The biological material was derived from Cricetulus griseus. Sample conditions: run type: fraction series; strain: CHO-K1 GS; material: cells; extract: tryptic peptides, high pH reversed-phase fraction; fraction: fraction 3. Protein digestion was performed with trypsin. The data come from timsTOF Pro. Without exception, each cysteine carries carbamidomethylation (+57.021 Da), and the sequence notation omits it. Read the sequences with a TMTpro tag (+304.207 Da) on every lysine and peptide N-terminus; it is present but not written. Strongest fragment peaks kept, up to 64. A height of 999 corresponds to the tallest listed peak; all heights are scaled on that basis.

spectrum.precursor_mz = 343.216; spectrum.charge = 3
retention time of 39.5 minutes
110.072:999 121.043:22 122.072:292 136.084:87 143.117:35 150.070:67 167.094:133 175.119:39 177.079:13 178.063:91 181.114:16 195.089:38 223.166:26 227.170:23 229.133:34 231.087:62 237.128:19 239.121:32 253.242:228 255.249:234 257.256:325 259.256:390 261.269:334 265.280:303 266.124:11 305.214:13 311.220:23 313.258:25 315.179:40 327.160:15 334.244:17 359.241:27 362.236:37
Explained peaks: y(1) (175.119), y(3) (359.241), b(1) (362.236), a(1) (334.244), internal-GHA (266.124), imm(H) (110.072), cleaved tag (305.214)
First choice: GLGHAIR (prob. 0.90)
Modified residues: only the fixed ones
Formula: C39[13C]7H79N13[15N]2O11
Monoisotopic mass: 1026.6259 Da
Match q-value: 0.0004
Neutral mass: 1026.626 Da
Stretches of unproven order: L2-H4, A5-I6